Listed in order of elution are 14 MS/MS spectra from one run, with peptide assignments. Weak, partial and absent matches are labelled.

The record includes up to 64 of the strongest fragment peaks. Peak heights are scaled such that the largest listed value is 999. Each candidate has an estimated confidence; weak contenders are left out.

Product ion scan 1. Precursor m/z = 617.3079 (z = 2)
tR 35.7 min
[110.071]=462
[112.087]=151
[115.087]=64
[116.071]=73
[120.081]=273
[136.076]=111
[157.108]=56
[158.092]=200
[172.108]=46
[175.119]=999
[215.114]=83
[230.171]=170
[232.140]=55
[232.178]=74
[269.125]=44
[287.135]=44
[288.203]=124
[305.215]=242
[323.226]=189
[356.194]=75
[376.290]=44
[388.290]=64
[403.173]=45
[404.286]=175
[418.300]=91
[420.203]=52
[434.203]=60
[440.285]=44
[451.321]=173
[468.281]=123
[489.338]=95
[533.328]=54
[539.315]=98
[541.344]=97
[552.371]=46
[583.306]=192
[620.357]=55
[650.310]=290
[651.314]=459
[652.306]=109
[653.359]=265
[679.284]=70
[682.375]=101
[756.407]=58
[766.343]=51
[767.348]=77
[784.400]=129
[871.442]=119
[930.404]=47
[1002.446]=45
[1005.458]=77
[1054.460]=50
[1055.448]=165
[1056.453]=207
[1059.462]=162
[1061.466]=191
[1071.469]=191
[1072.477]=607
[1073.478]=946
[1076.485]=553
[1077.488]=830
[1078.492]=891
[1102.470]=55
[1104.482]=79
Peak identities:
- imm. R-17, 112.087
- imm. Y, 136.076
- y1-18, 157.108
- y1-17, 158.092
- y1, 175.119
- y2-17, 215.114
- y2, 232.140
- tag ion, 305.215
- y4-17, 403.173
- y4, 420.203
- a1, 440.285
- b1, 468.281
- b2, 583.306
- y6, 650.310
- y6 iso1, 651.314
- b3, 682.375
ID: (+304.21)-YDVMGMGR as its M+1 isotope
Posterior probability: 0.99
Protein: G patch domain-containing protein 8 (GPATCH8, Q9UKJ3); Measured neutral mass: 1232.601 Da (M+1 peak)

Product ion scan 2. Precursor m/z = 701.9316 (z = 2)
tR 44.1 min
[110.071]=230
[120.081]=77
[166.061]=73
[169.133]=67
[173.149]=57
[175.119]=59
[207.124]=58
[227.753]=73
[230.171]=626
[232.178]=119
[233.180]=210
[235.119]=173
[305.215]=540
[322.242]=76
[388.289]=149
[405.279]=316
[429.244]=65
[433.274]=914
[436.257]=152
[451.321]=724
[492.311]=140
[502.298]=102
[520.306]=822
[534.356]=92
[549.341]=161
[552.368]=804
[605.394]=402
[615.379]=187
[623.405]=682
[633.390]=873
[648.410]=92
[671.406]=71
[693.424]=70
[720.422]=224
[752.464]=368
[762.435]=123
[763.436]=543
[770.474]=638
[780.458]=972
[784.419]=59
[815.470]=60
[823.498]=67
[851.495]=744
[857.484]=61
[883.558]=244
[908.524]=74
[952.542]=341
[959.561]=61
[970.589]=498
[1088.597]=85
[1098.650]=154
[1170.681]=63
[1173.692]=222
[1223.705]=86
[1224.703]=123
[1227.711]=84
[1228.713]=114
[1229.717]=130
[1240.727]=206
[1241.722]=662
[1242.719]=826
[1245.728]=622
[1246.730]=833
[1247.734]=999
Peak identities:
- imm. F, 120.081
- tag ion, 305.215
- a1, 405.279
- b1, 433.274
- y1, 451.321
- a2, 492.311
- b2-18, 502.298
- b2, 520.306
- y2-18, 534.356
- y2, 552.368
- a3, 605.394
- b3-18, 615.379
- y3, 623.405
- b3, 633.390
- p-17^2, 693.424
- y4-18, 752.464
- b4-17, 763.436
- y4, 770.474
- b4, 780.458
- a5, 823.498
- b5, 851.495
- y5, 883.558
- b6, 952.542
- y6, 970.589
ID: (+304.21)-QSLFATK(+304.21)
Posterior probability: 0.99
Protein: N-acetylgalactosamine kinase (GALK2, Q01415); Measured neutral mass: 1401.849 Da

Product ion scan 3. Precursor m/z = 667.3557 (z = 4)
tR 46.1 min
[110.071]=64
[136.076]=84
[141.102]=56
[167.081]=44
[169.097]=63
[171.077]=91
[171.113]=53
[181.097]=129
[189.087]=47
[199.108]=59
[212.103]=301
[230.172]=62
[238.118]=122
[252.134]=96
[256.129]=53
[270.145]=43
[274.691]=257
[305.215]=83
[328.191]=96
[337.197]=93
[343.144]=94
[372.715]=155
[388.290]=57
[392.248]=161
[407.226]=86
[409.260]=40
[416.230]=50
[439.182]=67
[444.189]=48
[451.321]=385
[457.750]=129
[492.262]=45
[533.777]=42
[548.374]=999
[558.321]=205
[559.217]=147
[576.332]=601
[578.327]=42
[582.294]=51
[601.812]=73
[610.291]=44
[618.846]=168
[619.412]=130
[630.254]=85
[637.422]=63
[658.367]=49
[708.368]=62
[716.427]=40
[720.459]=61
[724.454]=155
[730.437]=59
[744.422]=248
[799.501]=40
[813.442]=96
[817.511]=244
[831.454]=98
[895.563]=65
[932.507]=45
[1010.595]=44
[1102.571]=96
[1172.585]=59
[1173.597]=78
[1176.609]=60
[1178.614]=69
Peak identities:
- internal PA-28, 141.102
- internal PA, 169.097
- internal ST-18, 171.077
- internal PT-28, 171.113
- internal PT-18, 181.097
- internal ST, 189.087
- internal PT, 199.108
- internal PN, 212.103
- internal SPA-18, 238.118
- internal APT-18, 252.134
- internal SPA, 256.129
- internal APT, 270.145
- y2^2, 274.691
- tag ion, 305.215
- internal PNM, 343.144
- b1, 392.248
- y5^2, 409.260
- internal PNMT, 444.189
- y1, 451.321
- y2, 548.374
- b3-18, 558.321
- internal PNMTD, 559.217
- b3, 576.332
- y3, 619.412
- internal PNMTDA, 630.254
- a5, 716.427
- y4, 720.459
- b5, 744.422
- y5-18, 799.501
- b6-18, 813.442
- y5, 817.511
- b6, 831.454
- b7, 932.507
- b9-18, 1102.571
ID: (+304.21)-SPSPASTSTVPNMTDAPTAPK(+304.21) as its M+1 isotope
Posterior probability: 0.90
Could also be: (+304.21)-SPSPASTSTVPN(+0.98)MTDAPTAPK(+304.21) 0.10
A deamidated peptide is hard to tell from a heavier isotope of the unmodified one.
Protein: Little elongation complex subunit 2 (ICE2, Q659A1); Measured neutral mass: 2665.394 Da (M+1 peak)

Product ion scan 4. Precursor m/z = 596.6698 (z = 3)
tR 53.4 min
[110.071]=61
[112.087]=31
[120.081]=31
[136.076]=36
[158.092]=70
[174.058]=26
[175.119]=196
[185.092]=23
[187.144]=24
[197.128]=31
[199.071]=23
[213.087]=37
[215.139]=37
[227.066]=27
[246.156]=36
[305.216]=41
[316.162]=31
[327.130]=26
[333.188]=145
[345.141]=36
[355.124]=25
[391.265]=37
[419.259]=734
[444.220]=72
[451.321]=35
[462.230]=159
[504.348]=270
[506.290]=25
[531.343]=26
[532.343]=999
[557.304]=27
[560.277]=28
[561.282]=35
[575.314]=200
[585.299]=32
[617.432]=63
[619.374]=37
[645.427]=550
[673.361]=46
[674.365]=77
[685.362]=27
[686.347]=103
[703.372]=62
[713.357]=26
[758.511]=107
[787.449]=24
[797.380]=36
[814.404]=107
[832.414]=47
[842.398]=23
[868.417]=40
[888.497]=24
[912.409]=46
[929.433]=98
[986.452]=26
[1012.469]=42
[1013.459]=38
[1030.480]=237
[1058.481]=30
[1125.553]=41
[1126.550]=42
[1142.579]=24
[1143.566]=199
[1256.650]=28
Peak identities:
- imm. R-17, 112.087
- y1-17, 158.092
- y1, 175.119
- internal LT-28, 187.144
- internal LT-18, 197.128
- internal TN(-17.03), 199.071
- internal LT, 215.139
- internal N(-17.03)E, 227.066
- y2, 246.156
- tag ion, 305.216
- y3-17, 316.162
- y3, 333.188
- internal N(-17.03)EQ, 355.124
- a1, 391.265
- b1, 419.259
- y4-18, 444.220
- y4, 462.230
- a2, 504.348
- b2, 532.343
- y5-18, 557.304
- y5, 575.314
- a3, 617.432
- b3, 645.427
- y6-17, 686.347
- y6, 703.372
- b4, 758.511
- y7-18, 814.404
- y7, 832.414
- y8-17, 912.409
- y8, 929.433
- y9-18, 1012.469
- y9-17, 1013.459
- y9, 1030.480
- y10-18, 1125.553
- y10-18 iso1, 1126.550
- y10, 1143.566
- y11, 1256.650
ID: (+304.21)-NILLTN(-17.03)EQLESAR
Posterior probability: 0.75
Could also be: something unlisted 0.25
Measured neutral mass: 1786.988 Da

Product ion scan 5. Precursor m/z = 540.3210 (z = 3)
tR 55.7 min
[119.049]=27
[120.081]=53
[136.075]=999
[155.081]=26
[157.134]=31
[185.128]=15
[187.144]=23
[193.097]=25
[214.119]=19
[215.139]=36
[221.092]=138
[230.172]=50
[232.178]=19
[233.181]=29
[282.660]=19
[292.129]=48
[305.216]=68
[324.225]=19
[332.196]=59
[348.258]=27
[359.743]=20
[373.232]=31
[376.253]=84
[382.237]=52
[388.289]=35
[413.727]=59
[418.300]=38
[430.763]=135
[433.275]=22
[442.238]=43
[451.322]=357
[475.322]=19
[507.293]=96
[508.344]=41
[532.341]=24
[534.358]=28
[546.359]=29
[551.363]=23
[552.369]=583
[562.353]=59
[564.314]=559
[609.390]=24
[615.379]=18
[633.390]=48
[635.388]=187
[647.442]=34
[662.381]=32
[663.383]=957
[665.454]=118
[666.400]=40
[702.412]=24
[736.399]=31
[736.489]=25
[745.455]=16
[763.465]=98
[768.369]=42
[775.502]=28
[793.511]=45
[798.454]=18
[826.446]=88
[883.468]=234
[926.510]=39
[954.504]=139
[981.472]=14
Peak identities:
- imm. Y, 136.075
- internal AL-28, 157.134
- internal AL, 185.128
- internal LT-28, 187.144
- internal YG-28, 193.097
- internal LT, 215.139
- internal YG, 221.092
- internal YGA, 292.129
- tag ion, 305.216
- y3-18^2, 324.225
- a1, 348.258
- y4-18^2, 359.743
- b1, 376.253
- y1, 451.322
- b2, 507.293
- y2-18, 534.358
- y2, 552.369
- b3, 564.314
- a4, 635.388
- y3-18, 647.442
- b4, 663.383
- y3, 665.454
- y4, 736.489
- y5-18, 775.502
- y5, 793.511
- a5, 798.454
- b5, 826.446
- b6, 883.468
- a7, 926.510
- b7, 954.504
ID: (+304.21)-AMGVYGALTK(+304.21)
Posterior probability: 0.99
Protein: Stomatin-like protein 2, mitochondrial (STOML2, Q9UJZ1); Measured neutral mass: 1617.941 Da; Peptide ends: one end was not made by the enzyme

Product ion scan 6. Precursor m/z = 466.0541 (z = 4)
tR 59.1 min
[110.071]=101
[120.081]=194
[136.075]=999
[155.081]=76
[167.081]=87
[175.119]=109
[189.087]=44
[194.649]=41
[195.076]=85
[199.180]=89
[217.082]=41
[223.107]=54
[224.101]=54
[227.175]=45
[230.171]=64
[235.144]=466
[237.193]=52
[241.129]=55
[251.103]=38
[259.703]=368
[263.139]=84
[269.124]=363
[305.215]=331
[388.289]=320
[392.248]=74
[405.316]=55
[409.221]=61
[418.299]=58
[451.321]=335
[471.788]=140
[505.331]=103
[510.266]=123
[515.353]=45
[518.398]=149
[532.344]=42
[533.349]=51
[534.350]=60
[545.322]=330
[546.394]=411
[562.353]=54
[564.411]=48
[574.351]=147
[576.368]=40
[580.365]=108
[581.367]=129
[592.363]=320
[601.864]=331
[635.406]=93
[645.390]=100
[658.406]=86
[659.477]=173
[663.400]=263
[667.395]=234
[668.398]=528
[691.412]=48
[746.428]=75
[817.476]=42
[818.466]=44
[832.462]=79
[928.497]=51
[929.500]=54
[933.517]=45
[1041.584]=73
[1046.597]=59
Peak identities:
- imm. F, 120.081
- y1, 175.119
- tag ion, 305.215
- a1, 405.316
- y3, 409.221
- y5^2, 471.788
- y4, 510.266
- a2, 518.398
- y6^2, 545.322
- b2, 546.394
- y7^2, 601.864
- y8^2, 658.406
- b3, 659.477
ID: K(+304.21)LLLFK(+304.21)TFSR
Posterior probability: 0.98
Protein: Heterogeneous nuclear ribonucleoprotein U-like protein 2 (HNRNPUL2, Q1KMD3); Measured neutral mass: 1860.187 Da

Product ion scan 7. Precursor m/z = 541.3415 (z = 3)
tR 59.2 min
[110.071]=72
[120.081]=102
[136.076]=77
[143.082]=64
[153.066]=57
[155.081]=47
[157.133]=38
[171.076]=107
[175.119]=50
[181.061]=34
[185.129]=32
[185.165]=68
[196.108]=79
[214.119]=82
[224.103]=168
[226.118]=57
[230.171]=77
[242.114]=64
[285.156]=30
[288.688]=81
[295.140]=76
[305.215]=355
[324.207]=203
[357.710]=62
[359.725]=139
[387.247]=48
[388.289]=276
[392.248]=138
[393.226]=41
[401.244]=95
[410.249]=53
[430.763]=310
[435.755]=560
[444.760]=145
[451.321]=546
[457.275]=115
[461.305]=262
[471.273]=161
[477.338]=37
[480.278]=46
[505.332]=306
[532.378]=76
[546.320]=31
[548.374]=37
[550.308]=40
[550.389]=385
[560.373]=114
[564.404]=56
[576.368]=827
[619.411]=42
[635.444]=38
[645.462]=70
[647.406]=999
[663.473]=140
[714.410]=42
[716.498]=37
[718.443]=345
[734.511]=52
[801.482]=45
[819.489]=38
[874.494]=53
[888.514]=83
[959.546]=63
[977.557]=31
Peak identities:
- internal AA, 143.082
- internal TS(-18.01)-18, 153.066
- internal IA-28, 157.133
- internal TS(-18.01), 171.076
- internal IA, 185.129
- internal AAA, 214.119
- internal ATS(-18.01)-18, 224.103
- internal ATS(-18.01), 242.114
- tag ion, 305.215
- b1, 392.248
- y1, 451.321
- a2, 477.338
- b2, 505.332
- y2-18, 532.378
- a3, 548.374
- y2, 550.389
- b3, 576.368
- a4, 619.411
- y3-18, 645.462
- b4, 647.406
- y3, 663.473
- y4-18, 716.498
- b5, 718.443
- y4, 734.511
- b6-18, 801.482
- b6, 819.489
- b7, 888.514
- b8, 959.546
ID: (+304.21)-SIAAATS(-18.01)ALVK(+304.21)
Posterior probability: 0.70
Could also be: (+304.21)-SIAAAT(-18.01)SALVK(+304.21) 0.15
The peaks do not settle the modification site.
Measured neutral mass: 1621.003 Da

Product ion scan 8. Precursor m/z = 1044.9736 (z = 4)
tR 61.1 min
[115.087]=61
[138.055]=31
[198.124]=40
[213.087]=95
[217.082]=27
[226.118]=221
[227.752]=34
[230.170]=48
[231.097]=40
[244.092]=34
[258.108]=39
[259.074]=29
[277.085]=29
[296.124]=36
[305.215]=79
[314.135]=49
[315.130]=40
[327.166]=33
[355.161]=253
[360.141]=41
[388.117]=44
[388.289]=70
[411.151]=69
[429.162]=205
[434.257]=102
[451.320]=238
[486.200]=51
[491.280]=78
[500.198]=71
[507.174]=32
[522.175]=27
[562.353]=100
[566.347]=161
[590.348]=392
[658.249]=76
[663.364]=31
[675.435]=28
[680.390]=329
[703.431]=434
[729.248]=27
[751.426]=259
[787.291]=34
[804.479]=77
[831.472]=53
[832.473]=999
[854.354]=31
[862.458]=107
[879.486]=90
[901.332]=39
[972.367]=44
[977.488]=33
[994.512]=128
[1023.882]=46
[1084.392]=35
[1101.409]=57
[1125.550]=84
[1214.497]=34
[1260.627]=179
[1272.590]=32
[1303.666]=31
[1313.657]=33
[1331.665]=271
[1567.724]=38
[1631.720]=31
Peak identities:
- internal PQ-28, 198.124
- internal PD, 213.087
- internal DT, 217.082
- internal PQ, 226.118
- internal TE, 231.097
- internal EN, 244.092
- internal QE, 258.108
- internal EM(+15.99)-18, 259.074
- internal EM(+15.99), 277.085
- internal PDT-18, 296.124
- tag ion, 305.215
- internal PDT, 314.135
- internal ENA, 315.130
- internal PQE, 355.161
- internal TEE, 360.141
- internal PDTD, 429.162
- b1, 434.257
- y1, 451.320
- internal PQEM, 486.200
- b2, 491.280
- internal PDTDA, 500.198
- internal TEEM(+15.99), 507.174
- a3, 562.353
- y2, 566.347
- b3, 590.348
- internal PQEMGD, 658.249
- y3-17, 663.364
- a4, 675.435
- y3, 680.390
- b4, 703.431
- y4, 751.426
- a5, 804.479
- b5, 832.473
- y5-17, 862.458
- y5, 879.486
- y6-17, 977.488
- y6, 994.512
- y7, 1125.550
- b9, 1260.627
- y8, 1272.590
- a10, 1303.666
- b10-18, 1313.657
- b10, 1331.665
- y11-64, 1567.724
- y11, 1631.720
ID: (+304.21)-EGVIEPDTDAPQEMGDENAEITEEM(+15.99)MDQANDK(+304.21) as its M+1 isotope
Posterior probability: 0.70
Could also be: (+304.21)-EGVIEPDTDAPQEMGDEN(+0.98)AEITEEM(+15.99)MDQANDK(+304.21) 0.15
A deamidated peptide is hard to tell from a heavier isotope of the unmodified one.
Protein: Hsc70-interacting protein (ST13, P50502); Measured neutral mass: 4175.865 Da (M+1 peak)

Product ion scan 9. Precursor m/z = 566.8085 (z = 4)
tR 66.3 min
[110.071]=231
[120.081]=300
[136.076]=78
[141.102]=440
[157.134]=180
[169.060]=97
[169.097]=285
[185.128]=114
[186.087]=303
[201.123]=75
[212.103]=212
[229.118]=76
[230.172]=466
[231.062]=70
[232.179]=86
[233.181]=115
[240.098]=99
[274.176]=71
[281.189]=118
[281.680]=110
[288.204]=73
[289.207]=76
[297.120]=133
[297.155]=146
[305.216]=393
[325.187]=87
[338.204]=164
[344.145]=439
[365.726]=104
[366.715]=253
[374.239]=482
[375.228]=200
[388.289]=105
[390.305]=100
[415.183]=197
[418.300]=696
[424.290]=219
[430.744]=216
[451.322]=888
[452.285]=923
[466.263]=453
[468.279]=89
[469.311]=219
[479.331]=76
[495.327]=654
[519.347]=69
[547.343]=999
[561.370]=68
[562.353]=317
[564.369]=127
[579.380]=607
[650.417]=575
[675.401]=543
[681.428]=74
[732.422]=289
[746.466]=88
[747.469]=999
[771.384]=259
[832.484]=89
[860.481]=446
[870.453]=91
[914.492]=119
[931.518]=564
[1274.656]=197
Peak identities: none made
ID: none found
Measured neutral mass: 2263.205 Da

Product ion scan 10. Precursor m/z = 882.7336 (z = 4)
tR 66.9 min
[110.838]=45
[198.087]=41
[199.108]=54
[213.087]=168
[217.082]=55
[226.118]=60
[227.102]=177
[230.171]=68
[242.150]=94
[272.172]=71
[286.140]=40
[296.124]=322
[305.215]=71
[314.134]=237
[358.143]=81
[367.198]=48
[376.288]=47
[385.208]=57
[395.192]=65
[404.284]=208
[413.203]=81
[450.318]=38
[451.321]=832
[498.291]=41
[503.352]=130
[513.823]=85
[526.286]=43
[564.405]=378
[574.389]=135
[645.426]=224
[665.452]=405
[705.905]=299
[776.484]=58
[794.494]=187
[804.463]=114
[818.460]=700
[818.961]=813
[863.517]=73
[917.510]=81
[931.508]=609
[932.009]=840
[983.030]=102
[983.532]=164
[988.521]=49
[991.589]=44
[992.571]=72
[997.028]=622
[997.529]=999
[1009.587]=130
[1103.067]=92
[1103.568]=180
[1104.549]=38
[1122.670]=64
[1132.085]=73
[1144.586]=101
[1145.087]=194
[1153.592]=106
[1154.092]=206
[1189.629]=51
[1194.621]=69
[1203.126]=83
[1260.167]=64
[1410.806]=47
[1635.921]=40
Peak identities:
- internal EP-28, 199.108
- internal PD, 213.087
- internal DT, 217.082
- internal PQ, 226.118
- internal EP, 227.102
- internal LQ, 242.150
- internal PDT-18, 296.124
- tag ion, 305.215
- internal PDT, 314.134
- internal PEM, 358.143
- a1, 376.288
- b1, 404.284
- internal PDTV, 413.203
- y1, 451.321
- b2, 503.352
- b7^2, 513.823
- internal PDTVL, 526.286
- y2, 564.405
- b3, 574.389
- b4, 645.426
- y3, 665.452
- b11^2, 705.905
- y4-18, 776.484
- y4, 794.494
- b13^2, 818.460
- b13^2 iso1, 818.961
- y5-18, 863.517
- b15^2, 931.508
- b15^2 iso1, 932.009
- b16-17^2, 988.521
- b16^2, 997.028
- b16^2 iso1, 997.529
- y6, 1009.587
- b18^2, 1103.067
- b18^2 iso1, 1103.568
- y7, 1122.670
- b19-18^2, 1144.586
- b19-17^2, 1145.087
- b19^2, 1153.592
- b19^2 iso1, 1154.092
- b20-17^2, 1194.621
- b20^2, 1203.126
- b11, 1410.806
- b13, 1635.921
ID: (+304.21)-VVAAPQRPGTEPQPEMPDTVLQSETLK(+304.21) as its M+1 isotope
Posterior probability: 0.99
Protein: Mitochondrial proton/calcium exchanger protein (LETM1, O95202); Measured neutral mass: 3526.905 Da (M+1 peak)

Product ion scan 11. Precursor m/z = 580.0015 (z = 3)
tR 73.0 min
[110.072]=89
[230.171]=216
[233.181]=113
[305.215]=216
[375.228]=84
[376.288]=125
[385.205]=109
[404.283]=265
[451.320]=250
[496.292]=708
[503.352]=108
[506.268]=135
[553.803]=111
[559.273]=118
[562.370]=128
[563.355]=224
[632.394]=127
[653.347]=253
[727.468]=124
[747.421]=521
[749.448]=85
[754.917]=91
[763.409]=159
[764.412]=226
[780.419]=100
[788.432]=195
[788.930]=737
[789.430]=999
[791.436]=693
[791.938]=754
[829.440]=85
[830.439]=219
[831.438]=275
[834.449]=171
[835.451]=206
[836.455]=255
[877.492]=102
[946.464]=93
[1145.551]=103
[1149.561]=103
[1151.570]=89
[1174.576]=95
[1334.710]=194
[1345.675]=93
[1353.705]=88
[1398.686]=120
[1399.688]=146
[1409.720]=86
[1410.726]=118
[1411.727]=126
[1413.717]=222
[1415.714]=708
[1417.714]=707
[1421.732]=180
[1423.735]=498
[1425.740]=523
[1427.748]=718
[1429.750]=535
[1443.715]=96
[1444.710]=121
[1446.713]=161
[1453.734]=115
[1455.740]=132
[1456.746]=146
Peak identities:
- tag ion, 305.215
- a1, 376.288
- b1, 404.283
- y1, 451.320
- y5^2, 496.292
- b2, 503.352
- y6^2, 553.803
- b3, 632.394
- y3, 727.468
- b4, 747.421
- y8, 1334.710
ID: (+304.21)-VVEDIEYLK(+304.21) with a sodium ion in place of a proton (+21.982 Da) (unlocalised)
Posterior probability: 0.90
Protein: NADH dehydrogenase [ubiquinone] 1 alpha subcomplex subunit 10, mitochondrial (NDUFA10, O95299); Measured neutral mass: 1736.983 Da

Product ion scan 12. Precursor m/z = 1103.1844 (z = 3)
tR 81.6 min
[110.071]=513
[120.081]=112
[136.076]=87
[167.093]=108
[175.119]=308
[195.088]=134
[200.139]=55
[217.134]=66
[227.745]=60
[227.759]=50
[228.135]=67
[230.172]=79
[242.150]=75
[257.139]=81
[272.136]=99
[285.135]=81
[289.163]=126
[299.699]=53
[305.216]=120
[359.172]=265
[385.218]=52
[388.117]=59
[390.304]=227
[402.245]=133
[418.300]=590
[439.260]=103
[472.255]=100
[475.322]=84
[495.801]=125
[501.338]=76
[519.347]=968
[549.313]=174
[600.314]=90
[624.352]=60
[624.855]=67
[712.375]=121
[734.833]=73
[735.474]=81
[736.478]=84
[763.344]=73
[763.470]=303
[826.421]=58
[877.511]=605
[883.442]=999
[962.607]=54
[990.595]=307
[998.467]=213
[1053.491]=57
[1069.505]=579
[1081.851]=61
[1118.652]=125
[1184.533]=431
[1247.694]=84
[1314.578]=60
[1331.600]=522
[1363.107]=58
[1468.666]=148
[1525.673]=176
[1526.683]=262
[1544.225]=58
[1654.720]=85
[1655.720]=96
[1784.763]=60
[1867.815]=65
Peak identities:
- imm. H, 110.071
- imm. F, 120.081
- imm. Y, 136.076
- internal GH-28, 167.093
- y1, 175.119
- internal GH, 195.088
- internal NL-28, 200.139
- internal NL, 228.135
- internal LQ, 242.150
- internal HF-28, 257.139
- y2-17, 272.136
- internal HF, 285.135
- y2, 289.163
- tag ion, 305.216
- internal PFN, 359.172
- y3-17, 385.218
- a1, 390.304
- y3, 402.245
- b1, 418.300
- internal PFNL, 472.255
- b2-18, 501.338
- b2, 519.347
- y4, 549.313
- internal PFNLQ, 600.314
- y5, 712.375
- y12^2, 734.833
- a4, 735.474
- a4 iso1, 736.478
- y13^2, 763.344
- b4, 763.470
- y6, 826.421
- b5, 877.511
- y7, 883.442
- b6, 990.595
- y8, 998.467
- b15-17^2, 1053.491
- y9, 1069.505
- b7, 1118.652
- y10, 1184.533
- b8, 1247.694
- y11-17, 1314.578
- y11, 1331.600
- y12, 1468.666
- y13, 1525.673
- y13 iso1, 1526.683
- y14, 1654.720
- y14 iso1, 1655.720
ID: (+304.21)-ITPFNLQEEM(+15.99)EEGHFDADGNYFLNR as its M+1 isotope
Posterior probability: 0.99
Protein: CD2 antigen cytoplasmic tail-binding protein 2 (CD2BP2, O95400); Measured neutral mass: 3306.531 Da (M+1 peak)

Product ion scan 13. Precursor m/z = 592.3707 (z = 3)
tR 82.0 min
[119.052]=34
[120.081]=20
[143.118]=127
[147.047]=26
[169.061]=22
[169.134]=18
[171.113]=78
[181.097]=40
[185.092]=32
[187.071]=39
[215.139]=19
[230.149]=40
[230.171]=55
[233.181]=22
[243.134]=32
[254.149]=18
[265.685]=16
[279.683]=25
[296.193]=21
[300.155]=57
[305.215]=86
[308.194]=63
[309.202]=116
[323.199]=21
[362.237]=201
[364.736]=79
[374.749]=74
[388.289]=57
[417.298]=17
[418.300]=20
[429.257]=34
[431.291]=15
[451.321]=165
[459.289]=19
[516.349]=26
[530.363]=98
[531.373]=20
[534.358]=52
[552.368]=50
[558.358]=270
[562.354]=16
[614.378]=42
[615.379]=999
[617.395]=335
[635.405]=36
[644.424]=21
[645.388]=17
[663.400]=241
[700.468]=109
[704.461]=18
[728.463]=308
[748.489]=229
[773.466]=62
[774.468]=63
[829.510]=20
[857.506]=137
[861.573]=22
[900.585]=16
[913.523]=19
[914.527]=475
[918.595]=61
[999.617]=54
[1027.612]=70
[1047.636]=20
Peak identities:
- internal GL-28, 143.118
- internal EG-18, 169.061
- internal GL, 171.113
- internal T(-18.01)T, 185.092
- internal EG, 187.071
- internal LE-28, 215.139
- internal LE, 243.134
- internal PVG, 254.149
- internal GLE, 300.155
- tag ion, 305.215
- y3-18^2, 309.202
- b1, 362.237
- y4^2, 374.749
- y5^2, 431.291
- y1, 451.321
- b2, 459.289
- a3, 530.363
- y2-18, 534.358
- y2, 552.368
- b3, 558.358
- b4, 615.379
- y3-18, 617.395
- y3, 635.405
- a5, 700.468
- b5, 728.463
- y4, 748.489
- a6, 829.510
- b6, 857.506
- y5, 861.573
- y6-18, 900.585
- b7, 914.527
- y6, 918.595
- a8, 999.617
- b8, 1027.612
- y7, 1047.636
ID: (+304.21)-GPVGLEGLLT(-18.01)TK(+304.21)
Posterior probability: 0.50
Could also be: (+304.21)-GPVGLEGLLTT(-18.01)K(+304.21) 0.40
The peaks do not settle the modification site.
Protein: Delta-1-pyrroline-5-carboxylate synthase (ALDH18A1, P54886); Measured neutral mass: 1774.090 Da

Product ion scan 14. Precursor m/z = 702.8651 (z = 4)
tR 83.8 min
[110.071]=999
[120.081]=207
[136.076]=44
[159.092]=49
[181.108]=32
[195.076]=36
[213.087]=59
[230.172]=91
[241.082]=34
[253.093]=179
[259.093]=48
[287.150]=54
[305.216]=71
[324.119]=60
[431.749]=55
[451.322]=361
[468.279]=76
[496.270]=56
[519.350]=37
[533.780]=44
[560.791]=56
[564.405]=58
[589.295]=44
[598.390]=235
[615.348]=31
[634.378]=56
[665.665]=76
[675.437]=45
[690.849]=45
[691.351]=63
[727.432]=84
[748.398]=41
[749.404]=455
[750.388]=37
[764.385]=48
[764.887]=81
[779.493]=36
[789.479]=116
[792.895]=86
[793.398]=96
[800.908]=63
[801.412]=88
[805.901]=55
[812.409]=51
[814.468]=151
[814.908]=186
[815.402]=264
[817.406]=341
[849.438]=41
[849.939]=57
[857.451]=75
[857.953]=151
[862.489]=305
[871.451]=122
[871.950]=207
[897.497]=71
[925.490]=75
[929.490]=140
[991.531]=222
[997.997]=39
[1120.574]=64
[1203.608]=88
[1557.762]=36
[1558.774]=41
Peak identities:
- imm. H, 110.071
- imm. F, 120.081
- imm. Y, 136.076
- internal HD, 253.093
- tag ion, 305.216
- y1, 451.322
- b1, 468.279
- y6^2, 533.780
- b6^2, 560.791
- y2, 598.390
- b2, 615.348
- b8^2, 690.849
- b8^2 iso1, 691.351
- y3, 727.432
- b9^2, 764.385
- b9^2 iso1, 764.887
- b10-18^2, 805.901
- y4, 814.468
- b10^2, 814.908
- b4, 817.406
- b11^2, 871.451
- b11^2 iso1, 871.950
- y5, 929.490
- b6, 1120.574
ID: (+304.21)-YFSDFRPYFTIHDSEFK(+304.21) as its M+1 isotope
Posterior probability: 0.99
Protein: Protein DENND6A (DENND6A, Q8IWF6); Measured neutral mass: 2807.431 Da (M+1 peak)

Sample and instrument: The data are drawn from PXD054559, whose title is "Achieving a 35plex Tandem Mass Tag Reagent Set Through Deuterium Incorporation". Sample from Homo sapiens. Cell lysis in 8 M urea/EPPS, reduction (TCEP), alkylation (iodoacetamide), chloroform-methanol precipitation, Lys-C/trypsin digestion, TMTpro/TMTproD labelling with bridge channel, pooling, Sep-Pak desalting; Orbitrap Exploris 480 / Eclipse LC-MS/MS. The sample: material: cells. Enzyme used for proteolysis: trypsin. Dissociation method: HCD.